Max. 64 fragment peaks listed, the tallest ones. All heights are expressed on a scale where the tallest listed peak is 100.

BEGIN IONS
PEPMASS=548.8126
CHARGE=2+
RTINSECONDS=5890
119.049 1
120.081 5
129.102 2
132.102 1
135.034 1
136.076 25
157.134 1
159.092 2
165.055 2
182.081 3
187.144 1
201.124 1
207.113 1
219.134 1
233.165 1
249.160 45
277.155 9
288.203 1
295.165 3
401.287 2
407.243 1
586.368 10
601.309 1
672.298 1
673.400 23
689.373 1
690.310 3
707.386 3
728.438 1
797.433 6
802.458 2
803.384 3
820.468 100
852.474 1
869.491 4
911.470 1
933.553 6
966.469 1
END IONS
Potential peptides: {"YIFSGQIRL": "99%"}
Formula: C52H81N13O13
Calculated monoisotopic mass: 1095.6077 Da
Share of listed intensity explained: 82%
Cleavages seen: 7 of 8
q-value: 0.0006
Protein's organism: Homo sapiens
Measured neutral mass: 1095.611 Da
Order taken from the database: G5-Q6
What each peak is: y7 820.468, a2 249.160, Y immonium 136.076, y6 673.400, y5 586.368, b2 277.155, y8 933.553, F immonium 120.081, y7-H2O 802.458, y3 401.287, y2 288.203, y1 132.102

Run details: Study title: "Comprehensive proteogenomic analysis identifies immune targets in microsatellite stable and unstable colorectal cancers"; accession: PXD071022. Source organism: Homo sapiens. Sample conditions: material: primary tumor tissue (colon); clinical group: colorectal adenocarcinoma; extract: HLA class I peptides (W6/32 immunoprecipitation). Enzyme field: none; sample not digested. Analysis was carried out on Orbitrap Ascend.